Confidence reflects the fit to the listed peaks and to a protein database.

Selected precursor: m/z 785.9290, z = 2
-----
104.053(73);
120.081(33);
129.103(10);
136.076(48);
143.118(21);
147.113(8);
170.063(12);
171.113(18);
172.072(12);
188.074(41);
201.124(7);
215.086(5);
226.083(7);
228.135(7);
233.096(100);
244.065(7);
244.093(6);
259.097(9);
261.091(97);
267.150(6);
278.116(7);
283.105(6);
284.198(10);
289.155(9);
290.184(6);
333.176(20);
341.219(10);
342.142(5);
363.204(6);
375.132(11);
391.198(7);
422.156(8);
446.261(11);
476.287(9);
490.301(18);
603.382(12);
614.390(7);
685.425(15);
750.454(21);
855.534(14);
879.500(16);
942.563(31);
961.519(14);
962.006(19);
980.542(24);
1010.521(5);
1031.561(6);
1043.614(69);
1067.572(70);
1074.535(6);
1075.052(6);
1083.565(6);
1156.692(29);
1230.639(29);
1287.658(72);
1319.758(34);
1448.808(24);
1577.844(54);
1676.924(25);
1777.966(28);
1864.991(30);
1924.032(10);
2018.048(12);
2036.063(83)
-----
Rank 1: GLIGYSTEFLSLTR(+14.02), probability 85%; or none of these, probability 15%
Bonds covered: 10 of 13
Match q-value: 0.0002
From protein: Large ribosomal subunit assembly factor BipA (bipA, O07631)
Location: 449-462
Ion assignments:
1287.658 y11
1067.572 y9
136.076 imm(Y)
120.081 imm(F)
1230.639 y10
980.542 y8
750.454 y6
143.118 a2
171.113 b2
490.301 y4
879.500 y7
603.382 y5
341.219 b4
284.198 b3
290.184 y2

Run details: Organism(s): Bacillus subtilis subsp. subtilis str. 168. Recorded for this sample: strain: 168. The protease used was trypsin. Measured on Q Exactive.